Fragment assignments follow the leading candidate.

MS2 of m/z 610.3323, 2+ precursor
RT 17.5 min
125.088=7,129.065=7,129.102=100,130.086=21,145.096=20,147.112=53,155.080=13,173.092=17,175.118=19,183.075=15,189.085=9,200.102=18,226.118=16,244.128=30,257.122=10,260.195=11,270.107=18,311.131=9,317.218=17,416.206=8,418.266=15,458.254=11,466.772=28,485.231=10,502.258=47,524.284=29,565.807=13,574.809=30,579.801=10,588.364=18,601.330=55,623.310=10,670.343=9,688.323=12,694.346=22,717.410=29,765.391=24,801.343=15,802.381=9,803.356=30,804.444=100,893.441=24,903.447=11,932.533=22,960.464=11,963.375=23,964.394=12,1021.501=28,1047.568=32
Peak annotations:
- y8, 804.44
- y1-H2O, 129.10
- precursor-H2O++, 601.33
- y1, 147.11
- y10, 1047.57
- internal DK, 244.13
- y11++, 574.81
- y10++, 524.28
- y7, 717.41
- y9++, 466.77
- y9, 932.53
- y1-NH3, 130.09
- a2, 145.10
- b3-H2O, 270.11
- y6, 588.36
- y3, 317.22
- b2, 173.09
- y4, 418.27
- y11-H2O++, 565.81
- b2-H2O, 155.08
- y9-NH3++, 458.25
- y2, 260.20
- b10, 960.46
- b9, 903.45
- b5-H2O, 485.23
- b8, 802.38
- b4, 416.21
Sequence: ATDKSEGITGLK
Est. probability: 99%
Molecular formula: C51H90N14O20
Error: +3.7 ppm
Intensity explained: 66%
Backbone bonds with an ion: 10 of 11
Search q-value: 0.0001
Organism: Caenorhabditis elegans
Observed mass: 1218.650 Da
Order taken from the database: G7-I8

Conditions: The sample originates from Caenorhabditis elegans. Recorded for this sample: material: embryos; treatment: heat stress (26 °C); extract: GFP-Trap immunoprecipitation. Protease used: trypsin. Tandem mass spectra were obtained on Orbitrap Exploris 480 by means of HCD fragmentation.